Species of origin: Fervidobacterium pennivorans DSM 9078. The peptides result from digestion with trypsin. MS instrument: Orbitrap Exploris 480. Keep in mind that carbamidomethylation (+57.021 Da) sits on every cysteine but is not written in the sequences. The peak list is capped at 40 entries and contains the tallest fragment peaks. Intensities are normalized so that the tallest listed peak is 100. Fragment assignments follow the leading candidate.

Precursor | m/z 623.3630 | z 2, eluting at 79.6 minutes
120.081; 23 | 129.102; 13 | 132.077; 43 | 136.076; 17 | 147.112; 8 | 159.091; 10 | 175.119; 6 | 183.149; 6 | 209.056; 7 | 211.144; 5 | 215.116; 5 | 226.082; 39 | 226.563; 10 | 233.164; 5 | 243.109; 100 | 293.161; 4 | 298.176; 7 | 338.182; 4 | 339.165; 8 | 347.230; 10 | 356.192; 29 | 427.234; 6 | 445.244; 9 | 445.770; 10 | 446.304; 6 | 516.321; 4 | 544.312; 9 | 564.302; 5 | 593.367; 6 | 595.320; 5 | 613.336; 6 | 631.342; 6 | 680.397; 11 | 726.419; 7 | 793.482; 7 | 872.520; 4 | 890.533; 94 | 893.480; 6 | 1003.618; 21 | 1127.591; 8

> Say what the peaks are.
243.109 = b2, 890.533 = y8, 226.082 = b2-17, 356.192 = b3, 120.081 = imm. F, 1003.618 = y9, 129.102 = y1-18, 680.397 = y6, 347.230 = y3, 445.770 = y8^2+, 544.312 = internal-PLSFV, 445.244 = internal-PLSF, 147.112 = y1, 339.165 = b3-17, 793.482 = y7, 298.176 = internal-PLS, 631.342 = internal-PLSFVS, 593.367 = y5, 183.149 = internal-LP-28, 211.144 = internal-LP, 215.116 = a2, 872.520 = y8-18, 338.182 = b3-18

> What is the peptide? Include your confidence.
NQLPLSFVSIK, probability 99%

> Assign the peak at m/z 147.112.
Ion y1 is the peak at m/z 147.112: the last residue (K), charge 1+.

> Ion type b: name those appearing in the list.
b2 and b3.